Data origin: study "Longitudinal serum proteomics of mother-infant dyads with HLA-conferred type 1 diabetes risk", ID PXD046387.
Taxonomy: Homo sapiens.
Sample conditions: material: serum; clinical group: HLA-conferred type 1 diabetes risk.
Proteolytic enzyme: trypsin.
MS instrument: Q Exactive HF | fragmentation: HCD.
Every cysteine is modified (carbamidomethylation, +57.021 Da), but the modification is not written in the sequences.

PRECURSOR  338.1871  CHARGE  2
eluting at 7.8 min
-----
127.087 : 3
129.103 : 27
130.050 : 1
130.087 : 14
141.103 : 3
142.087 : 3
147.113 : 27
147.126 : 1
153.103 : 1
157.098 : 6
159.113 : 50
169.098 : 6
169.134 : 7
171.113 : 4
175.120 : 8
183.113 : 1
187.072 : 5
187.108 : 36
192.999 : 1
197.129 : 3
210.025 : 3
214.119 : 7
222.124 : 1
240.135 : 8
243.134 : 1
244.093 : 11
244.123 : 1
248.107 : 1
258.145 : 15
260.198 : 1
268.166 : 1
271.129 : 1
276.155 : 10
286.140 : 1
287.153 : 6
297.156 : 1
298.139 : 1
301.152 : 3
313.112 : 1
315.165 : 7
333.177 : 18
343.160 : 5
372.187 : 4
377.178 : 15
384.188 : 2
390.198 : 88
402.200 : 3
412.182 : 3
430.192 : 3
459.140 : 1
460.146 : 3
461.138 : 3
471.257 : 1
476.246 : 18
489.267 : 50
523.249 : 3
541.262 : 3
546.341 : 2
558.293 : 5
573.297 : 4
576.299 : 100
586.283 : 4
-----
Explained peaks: y1-H2O+ (129.103), y1-NH3+ (130.087), y1+ (147.113), internal VG (157.098), a2+ (159.113), b2-H2O+ (169.098), internal GE (187.072), b2+ (187.108), internal VGG (214.119), internal GGE (244.093), y2-H2O+ (258.145), b3-H2O+ (268.166), y2+ (276.155), internal SVGG (301.152), y3-H2O+ (315.165), y3+ (333.177), internal VGGE (343.160), y4-H2O+ (372.187), y4+ (390.198), y5-H2O+ (471.257), y5+ (489.267), y6-H2O+ (558.293), y6+ (576.299)
Suggested sequence: VSVGGEK
Confidence: 0.99
Formula: C28H50N8O11
Intensity explained: 79%
Backbone bonds with an ion: 6 of 6
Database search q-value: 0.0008
Source protein: Complement factor B (CFB, P00751)
Protein positions: 539-545
Species: Homo sapiens
Neutral mass: 674.360 Da